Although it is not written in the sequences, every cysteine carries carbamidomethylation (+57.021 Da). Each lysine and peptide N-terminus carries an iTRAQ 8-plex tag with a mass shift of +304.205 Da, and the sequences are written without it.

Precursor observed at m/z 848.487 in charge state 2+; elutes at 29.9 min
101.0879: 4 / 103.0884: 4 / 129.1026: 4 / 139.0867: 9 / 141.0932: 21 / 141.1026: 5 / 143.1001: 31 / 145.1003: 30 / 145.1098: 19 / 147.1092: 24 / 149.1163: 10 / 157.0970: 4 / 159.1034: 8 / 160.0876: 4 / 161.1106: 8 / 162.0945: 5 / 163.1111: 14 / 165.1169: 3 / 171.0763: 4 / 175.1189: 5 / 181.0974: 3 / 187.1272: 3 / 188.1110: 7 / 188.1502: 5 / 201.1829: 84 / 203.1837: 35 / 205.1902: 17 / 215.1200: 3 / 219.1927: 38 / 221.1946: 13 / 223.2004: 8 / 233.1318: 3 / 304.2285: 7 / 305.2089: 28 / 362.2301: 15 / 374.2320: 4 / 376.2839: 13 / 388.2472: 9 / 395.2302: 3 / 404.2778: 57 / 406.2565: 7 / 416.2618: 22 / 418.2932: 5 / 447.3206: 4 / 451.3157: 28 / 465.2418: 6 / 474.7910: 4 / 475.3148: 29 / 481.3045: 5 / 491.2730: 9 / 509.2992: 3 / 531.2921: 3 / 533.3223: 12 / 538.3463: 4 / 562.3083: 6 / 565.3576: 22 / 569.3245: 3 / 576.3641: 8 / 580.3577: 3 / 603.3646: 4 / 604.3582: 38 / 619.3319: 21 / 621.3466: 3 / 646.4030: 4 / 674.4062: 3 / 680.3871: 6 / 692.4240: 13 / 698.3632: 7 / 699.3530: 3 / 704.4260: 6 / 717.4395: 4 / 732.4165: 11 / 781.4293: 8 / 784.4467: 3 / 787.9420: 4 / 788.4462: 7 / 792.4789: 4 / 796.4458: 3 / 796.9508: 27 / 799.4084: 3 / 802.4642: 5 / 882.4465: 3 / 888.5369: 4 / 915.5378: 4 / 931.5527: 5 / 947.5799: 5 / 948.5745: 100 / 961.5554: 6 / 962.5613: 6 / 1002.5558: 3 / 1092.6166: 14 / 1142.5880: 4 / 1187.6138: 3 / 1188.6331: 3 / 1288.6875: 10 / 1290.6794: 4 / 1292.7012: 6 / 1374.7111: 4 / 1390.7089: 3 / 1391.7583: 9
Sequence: VAQ[Deamidated]PTITDNK [99%]
PTMs: deamidation on Q3
Share of listed intensity explained: 24%
Bond coverage: 8 of 9
Neutral mass: 1694.959 Da
Order taken from the database: P4-T5
Matched peaks:
whole tag 305.2089
a1 376.2839
b1 404.2778
a2 447.3206
y1 451.3157
b2 475.3148
y2 565.3576
a3 576.3641
b3 604.3582
y3 680.3871
y4 781.4293
b5-H2O 784.4467
b5 802.4642
b6 915.5378
y7 1092.6166
y9 1292.7012

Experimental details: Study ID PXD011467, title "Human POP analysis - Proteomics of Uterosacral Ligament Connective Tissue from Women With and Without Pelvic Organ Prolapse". Sample: Homo sapiens. Conditions of this sample: material: uterosacral ligament connective tissue. The digestion used trypsin. Spectrometer: Q Exactive.